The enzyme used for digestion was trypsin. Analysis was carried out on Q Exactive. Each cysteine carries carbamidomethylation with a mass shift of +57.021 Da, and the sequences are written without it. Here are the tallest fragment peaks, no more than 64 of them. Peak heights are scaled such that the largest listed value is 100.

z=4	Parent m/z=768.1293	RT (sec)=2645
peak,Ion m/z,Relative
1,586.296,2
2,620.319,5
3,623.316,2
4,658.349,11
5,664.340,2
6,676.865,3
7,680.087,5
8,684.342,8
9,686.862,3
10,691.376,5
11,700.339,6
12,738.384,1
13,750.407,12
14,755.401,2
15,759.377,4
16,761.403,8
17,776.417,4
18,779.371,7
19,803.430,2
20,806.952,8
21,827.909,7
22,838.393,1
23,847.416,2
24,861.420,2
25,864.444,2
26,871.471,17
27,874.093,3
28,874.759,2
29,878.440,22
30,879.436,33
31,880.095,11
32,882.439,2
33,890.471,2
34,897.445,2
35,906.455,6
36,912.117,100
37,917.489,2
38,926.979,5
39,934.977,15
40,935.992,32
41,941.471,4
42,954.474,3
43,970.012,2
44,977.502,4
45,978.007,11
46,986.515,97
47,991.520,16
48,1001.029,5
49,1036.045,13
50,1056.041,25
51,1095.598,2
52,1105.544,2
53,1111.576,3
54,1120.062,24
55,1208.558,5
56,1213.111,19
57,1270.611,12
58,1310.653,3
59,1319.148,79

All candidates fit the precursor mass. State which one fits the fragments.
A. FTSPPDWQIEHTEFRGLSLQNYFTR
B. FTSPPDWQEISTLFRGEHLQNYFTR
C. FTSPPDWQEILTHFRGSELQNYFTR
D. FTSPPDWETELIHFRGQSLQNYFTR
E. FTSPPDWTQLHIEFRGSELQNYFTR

C, peptide FTSPPDWQEILTHFRGSELQNYFTR. Matching b and y ions: 11 for A, 12 for B, 15 for C, 9 for D and 10 for E.

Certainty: secure, 99%
Fragment ions:
586.30  y4
700.34  y5 +N
941.47  y7 +LQ
759.38  y12++
827.91  y13++ +H
878.44  y14++ +T
934.98  y15++ +L
991.52  y16++ +I
1056.04  y17++ +E
1120.06  y18++ +Q
1213.11  y19++ +W
1270.61  y20++ +D
847.42  y20+++
1319.15  y21++ +P
912.12  y22+++ +P
684.34  y22++++
1310.65  y21-NH3++